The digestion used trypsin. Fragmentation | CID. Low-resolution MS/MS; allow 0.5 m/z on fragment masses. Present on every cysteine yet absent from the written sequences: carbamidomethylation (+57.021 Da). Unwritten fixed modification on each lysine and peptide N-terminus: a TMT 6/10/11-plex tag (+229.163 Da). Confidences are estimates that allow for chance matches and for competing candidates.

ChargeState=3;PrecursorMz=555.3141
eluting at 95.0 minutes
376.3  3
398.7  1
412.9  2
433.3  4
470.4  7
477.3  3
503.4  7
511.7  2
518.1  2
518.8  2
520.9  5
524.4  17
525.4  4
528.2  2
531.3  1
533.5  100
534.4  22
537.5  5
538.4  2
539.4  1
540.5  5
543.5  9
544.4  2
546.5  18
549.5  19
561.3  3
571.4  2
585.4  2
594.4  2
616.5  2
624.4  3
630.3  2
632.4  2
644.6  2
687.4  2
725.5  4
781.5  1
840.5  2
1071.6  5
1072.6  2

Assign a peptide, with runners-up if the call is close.
AM(ox)LPPNSFQGK [secure]

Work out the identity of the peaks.
376.3 (y1), 433.3 (y2), 533.5 (a3), 549.5 (parent-H2O^3), 616.5 (b9^2)

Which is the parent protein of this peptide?
2,4-dienoyl-CoA reductase [(3E)-enoyl-CoA-producing], mitochondrial (DECR1, Q16698), residues 50 to 60.

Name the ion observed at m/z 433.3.
The ion y2 accounts for m/z 433.3: the last 2 residues (GK), charge 1+.